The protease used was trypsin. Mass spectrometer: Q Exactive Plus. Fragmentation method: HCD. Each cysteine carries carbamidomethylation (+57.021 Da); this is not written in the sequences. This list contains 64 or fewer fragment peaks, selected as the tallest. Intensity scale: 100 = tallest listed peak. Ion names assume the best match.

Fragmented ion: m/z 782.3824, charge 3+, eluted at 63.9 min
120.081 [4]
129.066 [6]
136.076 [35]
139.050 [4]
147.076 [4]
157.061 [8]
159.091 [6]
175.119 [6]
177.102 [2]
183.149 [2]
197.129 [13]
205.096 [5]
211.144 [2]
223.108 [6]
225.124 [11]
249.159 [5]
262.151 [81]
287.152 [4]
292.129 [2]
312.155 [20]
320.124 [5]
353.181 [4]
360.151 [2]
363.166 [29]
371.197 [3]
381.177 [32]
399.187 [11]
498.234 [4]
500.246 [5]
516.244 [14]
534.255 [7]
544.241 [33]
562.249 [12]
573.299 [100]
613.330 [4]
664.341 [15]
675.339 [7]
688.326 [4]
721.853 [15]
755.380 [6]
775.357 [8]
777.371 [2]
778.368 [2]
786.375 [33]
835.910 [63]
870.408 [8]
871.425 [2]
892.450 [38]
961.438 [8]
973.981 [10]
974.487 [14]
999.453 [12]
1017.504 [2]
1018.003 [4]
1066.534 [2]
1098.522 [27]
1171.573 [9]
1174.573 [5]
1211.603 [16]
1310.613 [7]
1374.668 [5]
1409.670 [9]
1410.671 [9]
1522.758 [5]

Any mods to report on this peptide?
Yes. Mods: cyclisation to pyroglutamate on the N-terminus.

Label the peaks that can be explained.
175.119 y1; 262.151 y2; 573.299 y5; 287.152 y5++; 688.326 y6; 775.357 y7; 961.438 y8; 1171.573 y10; 664.341 y11++; 721.853 y12++; 786.375 y13++; 835.910 y14++; 892.450 y15++; 973.981 y16++; 1017.504 y17++; 225.124 b2; 312.155 b3; 399.187 b4; 562.249 b5; 675.339 b6; 1174.573 b10; 360.151 y3-NH3; 381.177 b4-H2O; 544.241 b5-H2O; 197.129 a2; 534.255 a5; 183.149 internal PI-CO; 211.144 internal PI; 498.234 internal EDRP; 500.246 internal VEDR; 136.076 imm(Y); 159.091 imm(W); 974.487 y16++ isotope; 1018.003 y17++ isotope

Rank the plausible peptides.
* (pyro)-QISSYIVEDRPIWSDPVDSR - almost certain, 99%

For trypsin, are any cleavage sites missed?
None present.

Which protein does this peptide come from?
Exocyst complex component EXO70B2 (EXO70B2, Q9LMJ4), residues 70 to 89; it is shared, with other genes numbering 3.

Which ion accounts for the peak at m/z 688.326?
m/z 688.326 is due to y6, that is, the last 6 residues (DPVDSR), charge 1+.

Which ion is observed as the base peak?
Ion y5 is the peak at m/z 573.299: the last 5 residues (PVDSR), charge 1+.